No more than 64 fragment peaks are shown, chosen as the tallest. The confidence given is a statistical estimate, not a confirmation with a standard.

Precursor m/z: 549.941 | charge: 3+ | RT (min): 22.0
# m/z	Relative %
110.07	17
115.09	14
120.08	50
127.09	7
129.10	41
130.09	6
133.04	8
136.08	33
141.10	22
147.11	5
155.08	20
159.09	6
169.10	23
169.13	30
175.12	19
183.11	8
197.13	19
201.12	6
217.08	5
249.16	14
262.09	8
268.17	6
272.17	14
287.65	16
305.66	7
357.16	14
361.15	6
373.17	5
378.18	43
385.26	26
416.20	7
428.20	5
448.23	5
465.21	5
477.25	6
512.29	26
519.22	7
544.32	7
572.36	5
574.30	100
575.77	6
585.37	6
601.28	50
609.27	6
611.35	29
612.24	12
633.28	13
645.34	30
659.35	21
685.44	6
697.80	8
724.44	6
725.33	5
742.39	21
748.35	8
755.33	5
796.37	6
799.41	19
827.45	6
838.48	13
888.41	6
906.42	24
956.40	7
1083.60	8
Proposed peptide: KEDIDFTGPAPVC[Carbamidomethyl]AK
Confidence: 99%
Lower-ranked matches: none in contention
Mods: carbamidomethylation on C13; Matched intensity: 61%; Backbone bonds with an ion: 10 of 14; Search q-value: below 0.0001; Order not shown by the fragments: K1-D3, I4-D5, C13-A14
Matched peaks: 120.08 -> F immonium; 127.09 -> internal GP-CO; 129.10 -> y1-H2O; 130.09 -> y1-NH3; 133.04 -> C(cam) immonium; 141.10 -> internal PA-CO; 147.11 -> y1; 155.08 -> internal GP; 169.10 -> internal PA; 169.13 -> internal PV-CO; 197.13 -> internal PV; 201.12 -> y2-NH3; 268.17 -> internal APV; 287.65 -> y5 2+; 357.16 -> internal PVC[Carbamidomethyl]; 361.15 -> y3-NH3; 373.17 -> b3; 378.18 -> y3; 416.20 -> b7-H2O 2+; 428.20 -> internal APVC[Carbamidomethyl]; 477.25 -> y4; 574.30 -> y5; 601.28 -> b5; 645.34 -> y6; 742.39 -> y7; 748.35 -> b6; 799.41 -> y8; 888.41 -> b8-H2O; 906.42 -> b8

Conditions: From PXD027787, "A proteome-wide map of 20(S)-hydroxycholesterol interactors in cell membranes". The sample comes from Mus musculus. Sample details: strain: NIH3T3; material: cell lysate; extract: biotinylated 20(S)-hydroxycholesterol probe pulldown. Enzyme: trypsin. Ions fragmented via HCD.